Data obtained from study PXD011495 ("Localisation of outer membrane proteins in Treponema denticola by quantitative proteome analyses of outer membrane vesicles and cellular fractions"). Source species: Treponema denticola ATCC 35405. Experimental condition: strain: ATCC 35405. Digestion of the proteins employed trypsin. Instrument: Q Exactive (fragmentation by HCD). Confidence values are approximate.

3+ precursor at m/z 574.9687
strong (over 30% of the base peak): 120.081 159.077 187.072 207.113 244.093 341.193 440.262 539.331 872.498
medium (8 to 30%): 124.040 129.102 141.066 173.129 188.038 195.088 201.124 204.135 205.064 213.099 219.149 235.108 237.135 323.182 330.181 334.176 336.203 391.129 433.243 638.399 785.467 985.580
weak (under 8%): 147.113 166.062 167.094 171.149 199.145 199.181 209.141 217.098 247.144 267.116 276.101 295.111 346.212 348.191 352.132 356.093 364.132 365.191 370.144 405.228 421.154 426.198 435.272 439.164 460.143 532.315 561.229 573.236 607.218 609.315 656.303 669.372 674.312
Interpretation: DAGM[Oxidation]FSLISFVVVHGK [99%]
Elemental formula: C79H123N19O22S
Monoisotopic mass: 1721.8811 Da
Matched intensity: 85%
Backbone bonds with an ion: 12 of 15
Source protein: Outer membrane hemin-binding protein A (TDE_2056, Q73L10)
Position in protein: 332-347
Order taken from the database: D1-A2, F5-L7
Matched peaks:
120.081 immonium F
129.102 y1-H2O
147.113 y1
159.077 a2
167.094 internal HG-CO
171.149 internal VV-CO
173.129 internal SL-CO
187.072 b2
195.088 internal HG
199.145 internal VV
201.124 internal SL
204.135 y2
205.064 internal GM[Oxidation]
207.113 internal FS-CO
209.141 internal VH-CO
217.098 internal FS-H2O
219.149 internal FV-CO
235.108 internal FS
237.135 internal VH
244.093 b3
247.144 internal FV
267.116 internal M[Oxidation]F-CO
276.101 internal AGM[Oxidation]
295.111 internal M[Oxidation]F
323.182 y3-H2O
330.181 internal FSL-H2O
334.176 internal SFV
336.203 internal VVH
341.193 y3
346.212 internal FVV
348.191 internal FSL
352.132 internal GM[Oxidation]F
391.129 b4
433.243 internal SFVV
435.272 internal VVVH
439.164 internal GM[Oxidation]FS
440.262 y4
539.331 y5
561.229 b6-CH4SO
607.218 b6-H2O
638.399 y6
674.312 b7-CH4SO
785.467 y7
872.498 y8
985.580 y9